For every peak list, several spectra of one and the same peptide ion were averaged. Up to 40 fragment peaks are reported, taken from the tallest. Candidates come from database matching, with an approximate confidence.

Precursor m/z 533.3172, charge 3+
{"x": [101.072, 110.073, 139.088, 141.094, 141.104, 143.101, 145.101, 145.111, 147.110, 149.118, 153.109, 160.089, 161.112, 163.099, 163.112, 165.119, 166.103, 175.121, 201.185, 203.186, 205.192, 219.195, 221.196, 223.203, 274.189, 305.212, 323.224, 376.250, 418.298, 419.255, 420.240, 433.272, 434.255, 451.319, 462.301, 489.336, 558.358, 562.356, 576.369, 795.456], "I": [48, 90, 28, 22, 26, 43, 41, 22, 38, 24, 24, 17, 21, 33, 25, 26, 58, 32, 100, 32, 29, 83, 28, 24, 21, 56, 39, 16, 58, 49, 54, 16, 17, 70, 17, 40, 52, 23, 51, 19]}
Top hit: [+304.2054]-IASVQN[+0.9840]TQK[+304.2054]
Chance of being right: 99%
PTMs: an iTRAQ 8-plex tag on the N-terminus, deamidation on N6 and an iTRAQ 8-plex tag on K9 | Explained intensity: 28% | Organism: Escherichia coli
Identified fragments:
y1	451.319
y4	795.456
b1	418.298
b2	489.336
b3	576.369
y2-NH3	562.356
b3-H2O	558.358
immonium Q	101.072
whole tag	305.212

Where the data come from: The sample under study is from Escherichia coli. Fragmentation method: HCD.